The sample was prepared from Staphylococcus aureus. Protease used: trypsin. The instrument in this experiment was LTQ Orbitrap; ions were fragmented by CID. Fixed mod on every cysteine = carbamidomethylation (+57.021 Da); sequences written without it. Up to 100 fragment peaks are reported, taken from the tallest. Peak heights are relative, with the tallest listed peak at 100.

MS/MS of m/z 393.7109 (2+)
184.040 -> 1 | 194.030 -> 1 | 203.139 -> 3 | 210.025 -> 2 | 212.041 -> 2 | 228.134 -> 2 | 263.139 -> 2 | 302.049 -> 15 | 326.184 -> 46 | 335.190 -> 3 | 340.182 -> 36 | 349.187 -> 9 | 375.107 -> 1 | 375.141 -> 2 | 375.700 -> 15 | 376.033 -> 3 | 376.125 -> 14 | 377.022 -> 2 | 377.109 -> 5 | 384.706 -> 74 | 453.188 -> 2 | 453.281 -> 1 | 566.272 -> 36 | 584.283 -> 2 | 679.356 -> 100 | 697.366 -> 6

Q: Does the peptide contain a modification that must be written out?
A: No, none to report.

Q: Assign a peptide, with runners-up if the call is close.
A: EGFHILA
Est. probability: 0.85
Not ruled out: none of these 0.15

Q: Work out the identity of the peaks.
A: y2+ = 203.139; b6-H2O++ = 340.182; b6++ = 349.187; p-H2O++ = 384.706; b4-H2O+ = 453.188; y4+ = 453.281; b5-H2O+ = 566.272; b5+ = 584.283; b6-H2O+ = 679.356; b6+ = 697.366

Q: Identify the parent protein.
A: Pyruvate carboxylase (pycA, A0A0H3JRU9), residues 704 to 710.

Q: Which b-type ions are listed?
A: b5 and b6.

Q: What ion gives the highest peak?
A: The peak at m/z 679.356 comes from b6-H2O+, that is, the first 6 residues (EGFHIL), charge 1+ after loss of water.

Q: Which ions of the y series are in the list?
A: y2 and y4.